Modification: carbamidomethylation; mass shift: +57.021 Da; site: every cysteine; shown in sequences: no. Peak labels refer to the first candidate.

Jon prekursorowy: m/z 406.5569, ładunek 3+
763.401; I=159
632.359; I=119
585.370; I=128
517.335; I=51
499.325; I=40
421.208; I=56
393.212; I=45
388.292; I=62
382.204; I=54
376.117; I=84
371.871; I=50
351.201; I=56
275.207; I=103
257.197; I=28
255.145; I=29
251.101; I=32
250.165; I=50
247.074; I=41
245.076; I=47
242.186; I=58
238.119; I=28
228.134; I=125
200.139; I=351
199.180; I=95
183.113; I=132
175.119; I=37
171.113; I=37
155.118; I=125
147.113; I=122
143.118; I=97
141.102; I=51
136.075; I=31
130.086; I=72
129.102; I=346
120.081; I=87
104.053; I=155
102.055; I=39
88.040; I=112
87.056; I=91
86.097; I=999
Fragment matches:
| m/z | ion |
|---|---|
| 86.097 | Imm-L/I |
| 87.056 | a1 |
| 88.040 | Imm-D |
| 102.055 | Imm-E |
| 104.053 | Imm-M |
| 129.102 | y1-H2O |
| 130.086 | y1-NH3 |
| 143.118 | int. LG-CO |
| 147.113 | y1 |
| 171.113 | int. LG |
| 200.139 | a2 |
| 228.134 | b2 |
| 242.186 | int. LK |
| 245.076 | int. DE |
| 247.074 | int. MD |
| 250.165 | y4-H2O^2+ |
| 257.197 | y2-H2O |
| 275.207 | y2 |
| 376.117 | int. MDE |
| 382.204 | y6^2+ |
| 388.292 | y3 |
| 499.325 | y4-H2O |
| 517.335 | y4 |
| 632.359 | y5 |
| 763.401 | y6 |
Best hit: NLGGIMDELKK
Posterior probability: 99%
PTMs: none
Elemental formula: C52H92N14O17S
Precursor mass error: +0.3 ppm
Explained intensity: 78%
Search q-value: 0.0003
Neutral mass: 1216.649 Da

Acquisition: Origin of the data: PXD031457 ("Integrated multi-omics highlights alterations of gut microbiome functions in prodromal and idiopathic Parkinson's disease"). For digestion, trypsin was used. Data acquired on Q Exactive HF.